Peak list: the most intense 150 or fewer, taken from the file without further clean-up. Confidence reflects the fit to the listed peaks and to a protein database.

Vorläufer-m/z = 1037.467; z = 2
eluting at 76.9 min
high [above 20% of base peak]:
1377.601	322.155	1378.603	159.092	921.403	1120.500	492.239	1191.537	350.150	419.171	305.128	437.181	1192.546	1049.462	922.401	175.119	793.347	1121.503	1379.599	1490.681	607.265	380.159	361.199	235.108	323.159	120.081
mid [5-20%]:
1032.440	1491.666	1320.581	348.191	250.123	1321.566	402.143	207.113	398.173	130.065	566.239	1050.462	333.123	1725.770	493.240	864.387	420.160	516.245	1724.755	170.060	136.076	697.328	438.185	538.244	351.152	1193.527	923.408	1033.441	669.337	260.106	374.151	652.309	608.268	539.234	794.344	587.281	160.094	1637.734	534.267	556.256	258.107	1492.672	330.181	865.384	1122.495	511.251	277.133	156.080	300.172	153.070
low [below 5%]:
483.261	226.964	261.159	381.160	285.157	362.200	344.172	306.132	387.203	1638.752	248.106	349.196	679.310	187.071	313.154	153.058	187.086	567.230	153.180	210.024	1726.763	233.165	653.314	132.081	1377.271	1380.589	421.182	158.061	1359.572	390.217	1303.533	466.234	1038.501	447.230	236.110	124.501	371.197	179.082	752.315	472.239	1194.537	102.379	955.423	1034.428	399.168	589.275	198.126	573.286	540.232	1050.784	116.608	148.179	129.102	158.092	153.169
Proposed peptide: WYSFLGEAAQGAWDMWR [near certain]
Modified residues: none
Elemental formula: C98H128N24O25S
Calculated monoisotopic mass: 2072.9203 Da
Backbone bonds with an ion: 15 of 16
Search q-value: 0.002
Measured neutral mass: 2072.919 Da
Specificity: one end was not made by the enzyme
Order not fixed by the main ion series: W1-Y2
Interpreted peaks: 120.081 imm(F), 136.076 imm(Y), 158.092 y1-NH3, 159.092 imm(W), 160.094 imm(W) isotope, 175.119 y1, 187.071 internal GE, 207.113 internal SF-CO, 233.165 internal FL-CO, 235.108 internal SF, 236.110 internal SF isotope, 258.107 internal GEA, 261.159 internal FL, 322.155 a2, 323.159 a2 isotope, 330.181 internal SFL-H2O, 344.172 y2-NH3, 348.191 internal SFL, 349.196 internal SFL isotope, 350.150 b2, 351.152 b2 isotope, 361.199 y2, 362.200 y2 isotope, 380.159 internal YSF-H2O, 381.160 internal YSF-H2O isotope, 398.173 internal YSF, 419.171 b3-H2O, 437.181 b3, 438.185 b3 isotope, 492.239 y3, 493.240 y3 isotope, 566.239 b4-H2O, 607.265 y4, 608.268 y4 isotope, 669.337 a5, 697.328 b5, 793.347 y5, 794.344 y5 isotope, 864.387 y6, 865.384 y6 isotope, 921.403 y7, 922.401 y7 isotope, 923.408 y7 2nd isotope, 1032.440 y8-NH3, 1033.441 y8-NH3 isotope, 1049.462 y8, 1050.462 y8 isotope, 1120.500 y9, 1121.503 y9 isotope, 1191.537 y10, 1192.546 y10 isotope, 1193.527 b11-NH3, 1194.537 b11-NH3 isotope, 1320.581 y11, 1377.601 y12, 1378.603 y12 isotope, 1379.599 y12 2nd isotope, 1490.681 y13

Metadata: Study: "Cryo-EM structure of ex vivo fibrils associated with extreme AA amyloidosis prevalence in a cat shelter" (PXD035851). The sample analysed here came from Felis catus. Sample conditions: strain: domestic short hair; material: kidney; health: AA amyloidosis with renal failure; setting: animal shelter. Digestion: trypsin. Tandem mass spectra were obtained on Q Exactive by means of HCD fragmentation.